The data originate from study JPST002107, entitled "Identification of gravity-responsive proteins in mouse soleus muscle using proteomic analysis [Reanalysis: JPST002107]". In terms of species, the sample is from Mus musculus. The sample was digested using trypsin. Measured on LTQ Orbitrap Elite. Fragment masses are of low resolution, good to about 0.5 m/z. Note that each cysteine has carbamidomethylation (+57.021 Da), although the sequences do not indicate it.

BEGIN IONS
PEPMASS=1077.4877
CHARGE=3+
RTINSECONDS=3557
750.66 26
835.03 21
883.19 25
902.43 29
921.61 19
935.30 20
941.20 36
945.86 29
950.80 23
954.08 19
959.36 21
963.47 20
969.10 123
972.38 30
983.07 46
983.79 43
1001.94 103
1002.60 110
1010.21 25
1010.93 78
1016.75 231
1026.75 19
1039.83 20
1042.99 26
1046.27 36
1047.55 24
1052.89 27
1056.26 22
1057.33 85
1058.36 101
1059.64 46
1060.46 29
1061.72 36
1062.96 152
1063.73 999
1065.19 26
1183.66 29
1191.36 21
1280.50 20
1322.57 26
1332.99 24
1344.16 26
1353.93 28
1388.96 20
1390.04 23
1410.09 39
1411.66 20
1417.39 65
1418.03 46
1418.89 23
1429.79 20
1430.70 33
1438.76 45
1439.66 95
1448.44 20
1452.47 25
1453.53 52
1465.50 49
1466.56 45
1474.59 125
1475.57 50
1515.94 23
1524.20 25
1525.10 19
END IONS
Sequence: AIVAGDQNVEYKGTVWHKDCFTCSNCK(carb) - 0.15; or AIVAGDQNVEYKGTVWHK(carb)DCFTCSNCK - 0.10; or AIVAGDQNVEYK(carb)GTVWHKDCFTCSNCK - 0.10
Annotation (best match):
- 1474.59: y24++
- 1438.76: y23++
- 1410.09: y22++
- 959.36: y7